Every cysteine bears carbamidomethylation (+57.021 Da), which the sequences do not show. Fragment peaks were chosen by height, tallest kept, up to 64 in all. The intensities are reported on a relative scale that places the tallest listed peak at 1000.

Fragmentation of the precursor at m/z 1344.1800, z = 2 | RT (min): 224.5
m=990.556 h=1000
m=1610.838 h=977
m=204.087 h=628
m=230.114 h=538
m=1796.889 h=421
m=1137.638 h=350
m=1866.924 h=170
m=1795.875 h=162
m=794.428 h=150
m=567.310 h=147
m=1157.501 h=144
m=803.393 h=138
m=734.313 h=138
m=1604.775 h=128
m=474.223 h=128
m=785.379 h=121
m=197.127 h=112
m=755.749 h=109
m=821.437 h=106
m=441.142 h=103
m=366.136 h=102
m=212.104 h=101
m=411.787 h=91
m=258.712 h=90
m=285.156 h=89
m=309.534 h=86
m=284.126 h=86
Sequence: SGSLEFSIAGQPNDFFPVQVSFVSK
Estimated confidence: 0.90
Close rivals: none close
Modified residues: none
Formula: C124H183N29O38
Monoisotopic mass: 2686.3279 Da
Cleavages seen: 8 of 24
Protein: Coatomer subunit delta (ARCN1, P48444)
Protein positions: 451-475
Observed mass: 2686.345 Da
Residues whose order the peaks leave open: S1-E5, F6-I8, G10-Q11, P12-F15, P17-V18, Q19-V20, S21-K25
Fragment ions:
| m/z | ion |
|---|---|
| 567.310 | y5 |
| 794.428 | y7 +QV |
| 990.556 | y9 +PV |
| 1137.638 | y10 +F |
| 1610.838 | y14 |
| 1795.875 | y16 +GQ |
| 1866.924 | y17 +A |
| 474.223 | b5 |
| 803.393 | b8-H2O |
| 197.127 | int PV |
| 212.104 | int PN |

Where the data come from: This one is from Homo sapiens. Peptides were produced with trypsin as the protease. Fragmentation by HCD.